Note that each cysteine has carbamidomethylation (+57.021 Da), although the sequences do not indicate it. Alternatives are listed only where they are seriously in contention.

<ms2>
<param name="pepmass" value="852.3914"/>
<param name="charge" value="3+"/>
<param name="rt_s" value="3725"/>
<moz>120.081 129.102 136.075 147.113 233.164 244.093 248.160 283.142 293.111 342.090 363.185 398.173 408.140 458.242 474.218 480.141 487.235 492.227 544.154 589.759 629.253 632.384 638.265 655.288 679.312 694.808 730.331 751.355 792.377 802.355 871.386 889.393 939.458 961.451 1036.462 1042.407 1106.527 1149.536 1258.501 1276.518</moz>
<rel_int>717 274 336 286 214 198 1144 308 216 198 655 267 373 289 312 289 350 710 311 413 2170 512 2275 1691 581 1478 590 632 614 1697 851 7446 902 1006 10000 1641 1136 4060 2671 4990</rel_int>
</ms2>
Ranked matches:
#1 QDDSDLDRNFSLLFSFYEDTK - 0.99
Mods: none | Molecular formula: C113H163N27O41 | Calculated mass: 2554.1500 Da | Precursor mass error: +0.9 ppm | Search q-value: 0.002 | Source protein: CSN8/PSMD8/EIF3K domain-containing protein (PPAR00522_LOCUS17846, A0A6U0XYY1) | Precursor neutral mass: 2554.152 Da | Residues the ladder does not order: Q1-D2, D3-L12
Peak assignments:
y8 1036.462
y7 889.393
b11-NH3 1276.518
y9 1149.536
y5-NH3 638.265
y6 802.355
y5 655.288
b9-NH3 1042.407
b12-H2O²⁺ 694.808
y2 248.160
y7-H2O 871.386
F immonium 120.081
y4 492.227
y3 363.185
b13-H2O²⁺ 751.355
internal-YED 408.140
Y immonium 136.075
y4-H2O 474.218
b5-NH3 544.154
y1 147.113
y1-H2O 129.102
internal-SFY 398.173
internal-YE 293.111
b2 244.093
b3-NH3 342.090

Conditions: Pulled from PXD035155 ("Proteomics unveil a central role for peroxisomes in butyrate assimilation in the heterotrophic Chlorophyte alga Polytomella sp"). Biological source: Polytomella sp. SAG 198.80. Sample conditions: strain: SAG 198.80; material: cells; medium: HAP medium with acetate (1 gC/L); time: exponential growth phase. Protein cleavage by trypsin. The instrument used was Q Exactive HF.